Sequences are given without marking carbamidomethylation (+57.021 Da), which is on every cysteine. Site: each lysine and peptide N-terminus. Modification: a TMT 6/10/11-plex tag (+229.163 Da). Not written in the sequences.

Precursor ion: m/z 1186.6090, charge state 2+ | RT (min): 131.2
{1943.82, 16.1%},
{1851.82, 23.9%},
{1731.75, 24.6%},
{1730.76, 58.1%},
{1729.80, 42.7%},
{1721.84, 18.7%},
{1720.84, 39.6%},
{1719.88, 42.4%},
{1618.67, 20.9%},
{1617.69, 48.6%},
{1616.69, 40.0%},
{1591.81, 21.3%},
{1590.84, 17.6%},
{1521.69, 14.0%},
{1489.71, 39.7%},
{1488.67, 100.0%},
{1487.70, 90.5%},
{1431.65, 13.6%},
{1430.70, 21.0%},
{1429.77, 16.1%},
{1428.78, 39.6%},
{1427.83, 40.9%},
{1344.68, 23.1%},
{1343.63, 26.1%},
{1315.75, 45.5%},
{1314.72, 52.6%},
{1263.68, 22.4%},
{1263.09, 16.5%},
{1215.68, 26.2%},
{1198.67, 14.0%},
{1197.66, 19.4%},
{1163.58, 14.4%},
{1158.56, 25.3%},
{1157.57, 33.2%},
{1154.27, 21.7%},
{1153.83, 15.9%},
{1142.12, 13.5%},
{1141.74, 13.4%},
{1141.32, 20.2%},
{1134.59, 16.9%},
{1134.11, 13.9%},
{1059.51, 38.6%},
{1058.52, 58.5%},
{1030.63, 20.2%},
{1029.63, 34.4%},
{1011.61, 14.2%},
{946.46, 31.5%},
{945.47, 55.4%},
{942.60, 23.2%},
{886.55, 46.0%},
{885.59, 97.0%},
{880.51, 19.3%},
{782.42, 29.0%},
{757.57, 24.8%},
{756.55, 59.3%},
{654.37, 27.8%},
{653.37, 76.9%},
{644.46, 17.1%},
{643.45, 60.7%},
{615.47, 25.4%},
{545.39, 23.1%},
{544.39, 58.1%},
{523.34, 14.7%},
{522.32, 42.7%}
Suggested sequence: SLNVLEGSWVLYEMPSYR
Posterior probability: 0.99
Modifications: only the fixed ones
Molecular formula: C106[13C]4H167N24[15N]O31S
Monoisotopic mass: 2371.2085 Da
Precursor mass error: -2.1 ppm
Matched intensity: 80%
Cleavages seen: 12 of 17
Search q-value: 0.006
Protein: Gamma-crystallin B (CRYGB, P02526)
Location: 124-141
Protein's organism: Bos taurus
Residues the ladder does not order: S1-N3, P15-R18
Fragment matches:
522.32 y4
523.34 y4 M+1
544.39 b3
545.39 b3 M+1
615.47 a4
643.45 b4
644.46 b4 M+1
653.37 y5
654.37 y5 M+1
756.55 b5
757.57 b5 M+1
782.42 y6
885.59 b6
886.55 b6 M+1
942.60 b7
945.47 y7
946.46 y7 M+1
1011.61 b8-H2O
1029.63 b8
1030.63 b8 M+1
1058.52 y8
1059.51 y8 M+1
1157.57 y9
1158.56 y9 M+1
1197.66 b9-H2O
1215.68 b9
1314.72 b10
1315.75 b10 M+1
1343.63 y10
1344.68 y10 M+1
1427.83 b11
1428.78 b11 M+1
1430.70 y11
1431.65 y11 M+1
1487.70 y12
1488.67 y12 M+1
1590.84 b12
1591.81 b12 M+1
1616.69 y13
1617.69 y13 M+1
1719.88 b13
1720.84 b13 M+1
1729.80 y14

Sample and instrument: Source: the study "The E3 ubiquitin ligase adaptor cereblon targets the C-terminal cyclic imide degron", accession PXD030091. Species in the dataset: Homo sapiens and Bos taurus. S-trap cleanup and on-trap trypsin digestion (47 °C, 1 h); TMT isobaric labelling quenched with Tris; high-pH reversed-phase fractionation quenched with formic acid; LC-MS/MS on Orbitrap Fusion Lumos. Sample details: material: eye lens; extract: tryptic peptides, high-pH reversed-phase fraction; fraction: 4. The peptides result from digestion with trypsin. Instrument: Orbitrap Fusion Lumos; fragmentation: CID. Fragment tolerance: 0.5 m/z.